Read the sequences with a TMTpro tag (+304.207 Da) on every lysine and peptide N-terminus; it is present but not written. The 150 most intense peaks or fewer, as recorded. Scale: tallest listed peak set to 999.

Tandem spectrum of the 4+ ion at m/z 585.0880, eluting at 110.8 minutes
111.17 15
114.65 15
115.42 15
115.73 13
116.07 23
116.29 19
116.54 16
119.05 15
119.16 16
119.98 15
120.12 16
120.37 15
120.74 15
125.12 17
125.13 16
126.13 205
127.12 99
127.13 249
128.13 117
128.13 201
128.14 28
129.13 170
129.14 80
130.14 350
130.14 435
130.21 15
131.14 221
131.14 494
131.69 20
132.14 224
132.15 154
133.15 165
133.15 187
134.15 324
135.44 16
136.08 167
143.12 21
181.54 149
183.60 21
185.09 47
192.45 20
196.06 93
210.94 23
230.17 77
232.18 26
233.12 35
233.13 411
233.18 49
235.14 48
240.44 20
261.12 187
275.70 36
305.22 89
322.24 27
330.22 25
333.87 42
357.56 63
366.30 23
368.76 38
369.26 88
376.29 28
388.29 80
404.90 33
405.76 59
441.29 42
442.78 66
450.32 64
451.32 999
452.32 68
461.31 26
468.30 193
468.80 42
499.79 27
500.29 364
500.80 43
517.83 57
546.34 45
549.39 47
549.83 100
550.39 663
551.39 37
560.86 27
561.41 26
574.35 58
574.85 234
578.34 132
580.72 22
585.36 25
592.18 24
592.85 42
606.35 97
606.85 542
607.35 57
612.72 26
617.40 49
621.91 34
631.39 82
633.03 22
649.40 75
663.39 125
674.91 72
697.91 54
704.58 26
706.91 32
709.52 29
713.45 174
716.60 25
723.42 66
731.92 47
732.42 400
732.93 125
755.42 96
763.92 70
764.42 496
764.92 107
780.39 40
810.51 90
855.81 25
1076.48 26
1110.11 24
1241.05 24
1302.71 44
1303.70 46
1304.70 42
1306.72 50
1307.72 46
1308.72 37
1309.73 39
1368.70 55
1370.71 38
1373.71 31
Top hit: KM(ox)DVGGLSDPYVK [near certain, 99%]
Monoisotopic mass: 2336.3232 Da; Mass error: -0.1 ppm; Explained intensity: 69%; Bonds covered: 12 of 12; Stretches of unproven order: none
Peak assignments:
  126.13 reporter
  127.12 reporter
  127.13 reporter
  128.13 reporter
  128.13 reporter
  128.14 reporter
  129.13 reporter
  129.14 reporter
  130.14 reporter
  130.14 reporter
  131.14 reporter
  131.14 reporter
  132.14 reporter
  132.15 reporter
  133.15 reporter
  133.15 reporter
  134.15 reporter
  136.08 imm. Y
  233.13 int PY-CO
  261.12 int PY
  275.70 y2++
  305.22 intact tag
  369.26 b1++
  405.76 y4++
  442.78 b2++
  451.32 y1
  452.32 y1 isotope
  500.29 b3++
  500.80 b3++ isotope
  549.83 b4++
  550.39 y2
  551.39 y2 isotope
  578.34 b5++
  606.85 b6++
  607.35 b6++ isotope
  663.39 b7++
  697.91 b8-H2O++
  706.91 b8++
  709.52 a1
  713.45 y3
  755.42 b9-H2O++
  764.42 b9++
  764.92 b9++ isotope
  810.51 y4

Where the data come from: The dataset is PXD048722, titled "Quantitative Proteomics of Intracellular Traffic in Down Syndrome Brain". The sample originates from Mus musculus. Recorded for this sample: strain: Ts65Dn x B6C3F1 offspring; material: cerebral cortex synaptic fraction; extract: Triton-insoluble synaptic fraction. Digestion: trypsin. Mass spectrometer: Orbitrap Fusion.